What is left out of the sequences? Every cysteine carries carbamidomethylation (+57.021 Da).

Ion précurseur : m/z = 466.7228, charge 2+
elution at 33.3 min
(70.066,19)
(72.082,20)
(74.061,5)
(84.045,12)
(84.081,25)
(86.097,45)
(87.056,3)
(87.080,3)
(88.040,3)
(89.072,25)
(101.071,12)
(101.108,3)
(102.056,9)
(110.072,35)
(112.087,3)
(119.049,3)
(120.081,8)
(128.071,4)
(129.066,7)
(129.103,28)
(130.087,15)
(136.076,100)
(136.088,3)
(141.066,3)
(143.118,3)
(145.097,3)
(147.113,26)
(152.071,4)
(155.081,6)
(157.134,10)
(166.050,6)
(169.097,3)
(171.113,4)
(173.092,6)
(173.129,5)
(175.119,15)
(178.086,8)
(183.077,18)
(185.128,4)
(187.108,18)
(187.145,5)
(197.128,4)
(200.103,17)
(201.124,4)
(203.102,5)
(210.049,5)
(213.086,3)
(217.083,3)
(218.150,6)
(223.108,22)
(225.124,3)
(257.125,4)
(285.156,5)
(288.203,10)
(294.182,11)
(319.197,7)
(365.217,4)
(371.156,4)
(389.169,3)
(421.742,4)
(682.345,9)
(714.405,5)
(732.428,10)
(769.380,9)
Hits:
#1 YSSETAFK | 0.98
Modifications: none | Precursor mass error: +2.5 ppm | Bonds covered: 5 of 7 | Species: Caenorhabditis elegans | Precursor neutral mass: 931.431 Da | Order not fixed by the main ion series: S3-T5
Annotated peaks: 147.11 y1; 294.18 y2; 365.22 y3; 682.35 y6; 769.38 y7; 129.10 y1-H2O; 130.09 y1-NH3; 225.12 y4-NH3++; 223.11 a2; 389.17 int SETA; 74.06 T immonium; 84.05 E-H2O immonium; 84.08 K-NH3 immonium; 101.11 K immonium; 102.06 E immonium; 120.08 F immonium; 136.08 Y immonium

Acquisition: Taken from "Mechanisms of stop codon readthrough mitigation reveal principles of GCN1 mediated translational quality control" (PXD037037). The study covers Caenorhabditis elegans and Homo sapiens. Peptides were produced with trypsin as the protease. Acquired on Q Exactive HF with HCD.